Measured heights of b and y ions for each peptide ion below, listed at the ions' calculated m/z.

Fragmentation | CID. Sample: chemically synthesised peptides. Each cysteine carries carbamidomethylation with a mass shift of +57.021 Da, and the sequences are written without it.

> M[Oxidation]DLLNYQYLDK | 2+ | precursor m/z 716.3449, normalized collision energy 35
262.140 10 "y2";
263.070 22 "b2";
375.224 11 "y3";
376.154 57 "b3";
472.230 2 "y7++";
489.238 23 "b4";
538.287 30 "y4";
603.281 15 "b5";
642.827 8 "y10++";
666.346 24 "y5";
766.344 12 "b6";
829.409 39 "y6";
894.403 11 "b7";
943.452 100 "y7";
1056.536 72 "y8";
1057.466 30 "b8";
1169.620 20 "y9";
1170.550 17 "b9";
1284.647 3 "y10";
1285.577 10 "b10"

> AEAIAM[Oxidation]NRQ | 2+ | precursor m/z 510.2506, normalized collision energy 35
147.076 8 "y1";
201.087 26 "b2";
272.124 57 "b3";
282.632 1 "y4++";
303.178 10 "y2";
374.692 9 "y6++";
385.208 39 "b4";
410.211 56 "y7++";
417.220 12 "y3";
437.216 7 "b8++";
456.245 14 "b5";
474.732 11 "y8++";
564.256 26 "y4";
603.281 5 "b6";
635.293 100 "y5";
717.324 1 "b7";
748.377 33 "y6";
819.414 35 "y7";
873.425 31 "b8"

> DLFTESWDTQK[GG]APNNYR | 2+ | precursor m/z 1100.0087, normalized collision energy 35
338.182 2 "y2";
452.225 2 "y3";
477.234 1 "b4";
566.268 2 "y4";
606.277 2 "b5";
663.321 100 "y5";
693.309 3 "b6";
734.358 56 "y6";
797.374 2 "y12++";
861.895 6 "y13++";
879.388 4 "b7";
912.419 4 "y14++";
931.421 4 "b15++";
976.496 26 "y7";
985.953 4 "y15++";
994.415 5 "b8";
1042.495 10 "y16++";
1104.554 3 "y8";
1205.602 24 "y9";
1223.521 7 "b10";
1320.629 18 "y10";
1465.659 11 "b11";
1506.708 8 "y11";
1536.697 18 "b12";
1593.740 9 "y12";
1722.783 2 "y13";
1823.831 1 "y14";
1861.835 1 "b15"

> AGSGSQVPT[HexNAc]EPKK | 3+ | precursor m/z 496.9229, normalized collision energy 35
186.634 8 "y3++";
216.098 2 "b3";
360.151 1 "b5";
372.261 2 "y3";
451.745 12 "y6++";
488.210 4 "b6";
565.309 9 "y8++";
587.278 2 "b7";
608.825 13 "y9++";
637.335 23 "y10++";
671.828 4 "b12++";
680.851 100 "y11++";
709.362 18 "y12++";
902.483 4 "y6"

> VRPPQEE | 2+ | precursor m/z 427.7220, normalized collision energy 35
148.060 5 "y1";
256.177 62 "b2";
277.103 6 "y2";
289.674 1 "b5++";
354.195 11 "b6++";
378.188 1 "y6++";
405.162 2 "y3";
578.341 22 "b5";
599.267 100 "y5";
707.383 14 "b6"

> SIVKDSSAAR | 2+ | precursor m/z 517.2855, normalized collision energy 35
175.119 2 "y1";
201.123 16 "b2";
300.192 6 "b3";
317.193 2 "y3";
359.193 7 "b7++";
367.693 34 "y7++";
404.225 6 "y4";
417.227 63 "y8++";
428.287 1 "b4";
473.769 5 "y9++";
491.257 36 "y5";
543.314 10 "b5";
606.284 100 "y6";
630.346 2 "b6";
717.378 2 "b7";
734.379 56 "y7";
833.448 34 "y8";
859.452 2 "b9"

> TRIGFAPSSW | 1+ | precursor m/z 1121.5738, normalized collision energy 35
371.240 7 "b3";
379.161 2 "y3";
428.262 4 "b4";
476.214 100 "y4";
547.251 46 "y5";
575.330 22 "b5";
646.367 61 "b6";
694.320 3 "y6";
743.420 2 "b7";
751.341 3 "y7";
830.452 25 "b8";
864.425 21 "y8";
917.484 50 "b9";
1020.526 26 "y9"

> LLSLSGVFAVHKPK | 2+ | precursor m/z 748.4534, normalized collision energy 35
227.175 6 "b2";
244.166 18 "y2";
314.207 9 "b3";
372.261 20 "y3";
413.750 1 "y7++";
427.292 5 "b4";
463.285 2 "y8++";
491.795 5 "y9++";
509.319 22 "y4";
514.324 4 "b5";
535.311 16 "y10++";
562.827 2 "b11++";
571.345 4 "b6";
591.853 20 "y11++";
608.388 19 "y5";
626.874 18 "b12++";
635.369 100 "y12++";
670.413 10 "b7";
675.401 5 "b13++";
679.425 27 "y6";
691.911 19 "y13++";
817.482 6 "b8";
826.493 75 "y7";
888.519 5 "b9";
925.562 14 "y8";
982.583 60 "y9";
987.587 8 "b10";
1069.615 68 "y10";
1124.646 37 "b11";
1182.699 7 "y11";
1252.741 77 "b12";
1269.731 28 "y12";
1349.794 1 "b13"

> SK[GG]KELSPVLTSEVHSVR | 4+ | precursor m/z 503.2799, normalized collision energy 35
249.643 3 "y4++";
299.177 7 "y5++";
330.177 2 "b2";
343.189 1 "y9+++";
350.703 2 "b5++";
361.219 5 "y3";
363.698 1 "y6++";
376.212 2 "y10+++";
394.219 16 "b6++";
407.214 6 "y7++";
408.563 100 "y11+++";
437.574 11 "y12+++";
442.745 5 "b7++";
457.738 15 "y8++";
458.272 9 "b3";
475.268 9 "y13+++";
492.280 12 "b8++";
498.278 2 "y4";
514.280 31 "y9++";
548.822 7 "b9++";
550.633 1 "b14+++";
560.981 4 "y15+++";
563.814 8 "y10++";
587.315 2 "b4";
597.347 2 "y5";
599.346 2 "b10++";
612.341 38 "y11++";
612.667 25 "b16+++";
641.693 1 "y16+++";
655.857 6 "y12++";
700.399 5 "b5";
707.383 3 "b12++";
726.389 2 "y6";
787.431 19 "b6";
813.421 2 "y7";
914.469 1 "y8"

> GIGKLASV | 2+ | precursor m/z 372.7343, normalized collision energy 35
118.086 2 "y1";
171.113 26 "b2";
205.118 6 "y2";
228.134 5 "b3";
344.224 2 "y7++";
356.229 2 "b4";
389.239 1 "y4";
517.334 7 "y5";
540.350 8 "b6";
574.356 100 "y6";
627.382 10 "b7"

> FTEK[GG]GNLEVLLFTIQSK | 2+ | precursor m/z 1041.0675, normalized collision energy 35
362.203 15 "y3";
475.287 21 "y4";
524.824 3 "y9++";
566.785 1 "b9++";
576.335 73 "y5";
589.345 1 "y10++";
620.304 24 "b4";
623.327 1 "b10++";
677.325 11 "b5";
679.869 1 "b11++";
702.909 2 "y12++";
723.404 100 "y6";
731.419 1 "y13++";
753.404 2 "b12++";
791.368 12 "b6";
836.488 85 "y7";
852.488 29 "y14++";
860.469 5 "b14++";
904.452 27 "b7";
917.009 23 "y15++";
924.499 2 "b15++";
949.572 89 "y8";
968.015 10 "b16++";
1033.495 2 "b8";
1048.640 28 "y9";
1132.563 38 "b9";
1177.683 65 "y10";
1245.647 38 "b10";
1290.767 30 "y11";
1358.731 53 "b11";
1404.810 22 "y12";
1461.831 77 "y13";
1505.800 41 "b12";
1606.848 10 "b13";
1703.969 7 "y14";
1719.932 14 "b14";
1833.012 1 "y15";
1847.990 6 "b15"

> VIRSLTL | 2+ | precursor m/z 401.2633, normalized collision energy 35
132.102 26 "y1";
213.160 17 "b2";
228.650 2 "b4++";
233.150 43 "y2";
335.716 28 "b6++";
369.261 18 "b3";
433.266 4 "y4";
456.293 2 "b4";
569.377 54 "b5";
589.367 60 "y5";
670.425 100 "b6";
702.451 6 "y6"

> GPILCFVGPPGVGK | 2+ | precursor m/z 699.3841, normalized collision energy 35
204.134 2 "y2";
268.166 5 "b3";
360.224 1 "y4";
381.250 6 "b4";
429.248 1 "y9++";
457.277 5 "y5";
541.280 10 "b5";
554.330 80 "y6";
565.805 4 "y11++";
611.351 100 "y7";
670.873 3 "y13++";
688.349 12 "b6";
710.420 20 "y8";
787.417 51 "b7";
844.439 49 "b8";
857.488 30 "y9";
941.491 4 "b9";
1017.519 42 "y10";
1038.544 2 "b10";
1095.566 2 "b11";
1130.603 19 "y11";
1194.634 19 "b12";
1243.687 2 "y12";
1251.655 4 "b13"